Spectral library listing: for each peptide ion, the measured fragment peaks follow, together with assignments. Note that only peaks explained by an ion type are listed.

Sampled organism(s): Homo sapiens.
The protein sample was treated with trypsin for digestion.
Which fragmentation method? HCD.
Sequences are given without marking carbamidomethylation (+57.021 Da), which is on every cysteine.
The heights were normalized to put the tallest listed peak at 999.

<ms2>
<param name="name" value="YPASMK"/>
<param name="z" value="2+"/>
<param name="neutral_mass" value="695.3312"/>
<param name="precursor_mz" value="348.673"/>
<mz>129.102 130.087 136.076 141.103 147.113 169.098 233.129 238.119 256.129 267.141 278.153 365.183 418.211 436.221 533.276</mz>
<int>212 58 999 50 226 43 164 41 205 467 82 172 55 346 661</int>
<annotation>"y1-H2O" "y1-NH3" "Y immonium" "PA-CO internal" "y1" "PA internal" "a2" "PAS-H2O internal" "PAS internal" "y5++" "y2" "y3" "y4-H2O" "y4" "y5"</annotation>
</ms2>
Confidence: firm